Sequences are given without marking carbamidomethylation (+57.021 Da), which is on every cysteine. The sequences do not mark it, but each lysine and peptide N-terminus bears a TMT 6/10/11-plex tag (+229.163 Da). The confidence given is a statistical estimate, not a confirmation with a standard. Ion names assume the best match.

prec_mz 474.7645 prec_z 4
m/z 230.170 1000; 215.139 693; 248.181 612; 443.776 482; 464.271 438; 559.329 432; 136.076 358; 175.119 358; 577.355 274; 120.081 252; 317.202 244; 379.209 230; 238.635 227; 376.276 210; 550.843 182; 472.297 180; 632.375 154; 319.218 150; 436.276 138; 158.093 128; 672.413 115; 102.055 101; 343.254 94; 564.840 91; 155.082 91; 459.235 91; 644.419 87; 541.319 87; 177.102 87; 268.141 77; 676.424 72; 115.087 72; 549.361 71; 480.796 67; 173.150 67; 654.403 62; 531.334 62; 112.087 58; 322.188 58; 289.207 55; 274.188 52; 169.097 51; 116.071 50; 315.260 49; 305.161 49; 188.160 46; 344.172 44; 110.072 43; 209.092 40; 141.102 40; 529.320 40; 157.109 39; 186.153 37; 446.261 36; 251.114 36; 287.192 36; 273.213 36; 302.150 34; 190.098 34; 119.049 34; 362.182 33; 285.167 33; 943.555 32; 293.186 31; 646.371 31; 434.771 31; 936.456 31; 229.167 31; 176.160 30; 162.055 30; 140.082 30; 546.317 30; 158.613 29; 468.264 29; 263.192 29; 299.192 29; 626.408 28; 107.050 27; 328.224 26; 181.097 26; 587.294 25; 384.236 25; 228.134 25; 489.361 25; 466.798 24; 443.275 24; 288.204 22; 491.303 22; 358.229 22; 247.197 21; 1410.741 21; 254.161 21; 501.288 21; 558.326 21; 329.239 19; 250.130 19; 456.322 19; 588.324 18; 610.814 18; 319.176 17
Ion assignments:
230.170: cleaved tag
464.271: b2
136.076: immonium Y
175.119: y1
577.355: b3
120.081: immonium F
317.202: b1
379.209: y3
238.635: y4++
436.276: a2
158.093: y1-NH3
102.055: immonium E
564.840: b8++
459.235: y4-NH3
676.424: b4
549.361: a3
480.796: b6++
112.087: immonium R-NH3
322.188: y2
289.207: a1
305.161: y2-NH3
529.320: b7++
157.109: y1-H2O
446.261: b2-H2O
302.150: int PGF
362.182: y3-NH3
943.555: b6-NH3
646.371: b9++
936.456: y8
587.294: y5-H2O
384.236: int VQR
610.814: y10++
Peptide call: SFIVQRPAYEPGFR, 99%
PTMs: only the fixed ones | Chemical formula: C86[13C]4H135N22[15N]O22 | Mass error: +1.7 ppm | Intensity explained: 46% | Backbone bonds with an ion: 12 of 13 | Protein's organism: Emiliania huxleyi | Specificity: one end was not made by the enzyme | Order taken from the database: Q5-R6

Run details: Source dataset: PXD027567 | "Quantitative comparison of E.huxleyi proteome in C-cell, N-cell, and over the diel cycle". This one is from Emiliania huxleyi. Cells sonicated in SDS buffer, FASP/on-filter tryptic digest, TMT labelling, C18 desalting; nanoLC (EASY-nLC 1000, C18, 4 h gradient) on Q Exactive HF. The peptides come from proteins digested with trypsin. Recorded with HCD fragmentation (instrument: Q Exactive HF).